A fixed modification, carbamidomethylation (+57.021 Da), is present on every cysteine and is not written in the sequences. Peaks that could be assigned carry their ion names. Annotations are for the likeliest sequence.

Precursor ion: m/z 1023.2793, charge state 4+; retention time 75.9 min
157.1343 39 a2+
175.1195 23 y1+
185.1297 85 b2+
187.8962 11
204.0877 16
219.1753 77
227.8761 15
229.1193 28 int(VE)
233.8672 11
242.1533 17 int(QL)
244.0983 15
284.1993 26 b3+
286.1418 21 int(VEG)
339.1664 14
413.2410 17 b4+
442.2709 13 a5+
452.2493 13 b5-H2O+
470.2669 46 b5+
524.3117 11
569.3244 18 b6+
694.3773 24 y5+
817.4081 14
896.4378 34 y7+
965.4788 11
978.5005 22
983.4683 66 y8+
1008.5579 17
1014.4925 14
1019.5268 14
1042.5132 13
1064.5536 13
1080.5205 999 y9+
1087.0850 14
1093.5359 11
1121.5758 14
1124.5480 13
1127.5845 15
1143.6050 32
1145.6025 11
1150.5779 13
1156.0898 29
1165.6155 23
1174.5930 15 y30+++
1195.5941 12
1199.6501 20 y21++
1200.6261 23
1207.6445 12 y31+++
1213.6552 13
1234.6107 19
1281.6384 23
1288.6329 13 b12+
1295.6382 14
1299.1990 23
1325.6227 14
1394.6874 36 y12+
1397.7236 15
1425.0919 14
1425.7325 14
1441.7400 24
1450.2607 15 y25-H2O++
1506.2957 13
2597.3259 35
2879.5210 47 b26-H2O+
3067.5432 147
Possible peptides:
- ALVEGVDQLFTDYQIKDGHVILQLNSIPSSDFLCVR (fairly confident)
PTMs: only the fixed ones | Monoisotopic mass: 4089.0881 Da | Protein: Complement C5 (C5, P01031) | Protein's organism: Homo sapiens | Neutral mass: 4089.088 Da | Order taken from the database: A1-L2, D7-D12, Y13-I15, K16-L24, N25-I27, S30-D31, F32-V35

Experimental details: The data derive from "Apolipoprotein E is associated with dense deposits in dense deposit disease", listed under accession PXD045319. The biological source of the sample is Homo sapiens. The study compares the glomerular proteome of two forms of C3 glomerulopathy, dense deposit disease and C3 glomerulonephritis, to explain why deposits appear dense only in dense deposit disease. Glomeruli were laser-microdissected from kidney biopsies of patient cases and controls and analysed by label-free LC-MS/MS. Sample details: material: laser-microdissected glomeruli (FFPE kidney biopsy); clinical group: dense deposit disease. Cleaved with trypsin.